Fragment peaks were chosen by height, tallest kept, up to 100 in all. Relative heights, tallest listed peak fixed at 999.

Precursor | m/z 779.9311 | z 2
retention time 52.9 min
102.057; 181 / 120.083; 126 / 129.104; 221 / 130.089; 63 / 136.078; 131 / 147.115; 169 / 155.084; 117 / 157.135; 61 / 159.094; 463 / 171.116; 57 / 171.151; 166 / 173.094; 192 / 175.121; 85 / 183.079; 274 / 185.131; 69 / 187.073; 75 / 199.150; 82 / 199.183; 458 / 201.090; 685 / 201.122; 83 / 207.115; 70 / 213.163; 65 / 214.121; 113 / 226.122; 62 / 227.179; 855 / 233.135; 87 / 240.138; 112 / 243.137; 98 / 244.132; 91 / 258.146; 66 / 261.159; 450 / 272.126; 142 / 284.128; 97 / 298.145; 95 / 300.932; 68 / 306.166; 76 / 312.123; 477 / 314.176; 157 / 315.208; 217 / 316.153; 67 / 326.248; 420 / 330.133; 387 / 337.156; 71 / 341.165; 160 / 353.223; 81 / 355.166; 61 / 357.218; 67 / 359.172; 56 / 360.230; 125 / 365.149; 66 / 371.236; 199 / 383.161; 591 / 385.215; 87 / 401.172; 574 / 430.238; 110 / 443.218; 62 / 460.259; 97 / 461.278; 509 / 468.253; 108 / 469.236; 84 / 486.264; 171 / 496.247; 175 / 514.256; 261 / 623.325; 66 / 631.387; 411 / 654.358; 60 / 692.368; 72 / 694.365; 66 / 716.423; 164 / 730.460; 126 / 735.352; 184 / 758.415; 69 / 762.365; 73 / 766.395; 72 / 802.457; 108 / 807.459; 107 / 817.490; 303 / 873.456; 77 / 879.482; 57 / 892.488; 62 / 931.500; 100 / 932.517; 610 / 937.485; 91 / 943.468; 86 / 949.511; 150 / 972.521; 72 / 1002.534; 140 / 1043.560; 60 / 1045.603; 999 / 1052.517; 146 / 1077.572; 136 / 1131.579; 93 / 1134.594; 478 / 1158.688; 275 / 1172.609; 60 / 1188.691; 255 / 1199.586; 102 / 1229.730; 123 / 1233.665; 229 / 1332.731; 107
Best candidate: EAEAILDSVGITVNK 0.99
Modifications: none | Molecular formula: C67H115N17O25 | Calculated monoisotopic mass: 1557.8250 Da | Mass error: +14.5 ppm | Share of listed intensity explained: 53% | Backbone bonds with an ion: 12 of 14 | Order taken from the database: E1-A2, G10-I11
What each peak is:
y10 1045.60
b2 201.09
y9 932.52
b4-H2O 383.16
b4 401.17
y4 461.28
b3-H2O 312.12
y2 261.16
y6 631.39
b3 330.13
y8 817.49
y11 1158.69
b2-H2O 183.08
b5 514.26
y1-H2O 129.10
internal VGIT 371.24
a2 173.09
a1 102.06
b5-H2O 496.25
a5 486.26
y1 147.12
internal EAI 314.18
internal AEA 272.13
y7 730.46
y3 360.23
y12 1229.73
internal VN 214.12
internal LDS-H2O 298.15
y2-NH3 244.13
internal AEAI 385.22
internal AI 185.13
y7-NH3++ 357.22
internal LDS 316.15
y1-NH3 130.09
internal AI-CO 157.14
internal GI 171.12
Likely also present: LIVVGGAGSLYVDPAK (2+), giving b2 227.18, y3 315.21, b3 326.25, y4 430.24, y6 692.37, y8 892.49, y9 949.51, y11 1077.57, y12 1134.59, y13 1233.67, y14 1332.73

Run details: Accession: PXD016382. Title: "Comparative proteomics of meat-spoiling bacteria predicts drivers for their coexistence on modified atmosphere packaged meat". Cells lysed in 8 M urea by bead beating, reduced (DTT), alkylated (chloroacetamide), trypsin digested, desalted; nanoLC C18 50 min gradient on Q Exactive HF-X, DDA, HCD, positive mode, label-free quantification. Recorded for this sample: material: bacterial cells; medium: meat simulation medium; time: exponential growth phase. Digestion enzyme: trypsin. Which instrument and fragmentation? Q Exactive HF-X and HCD.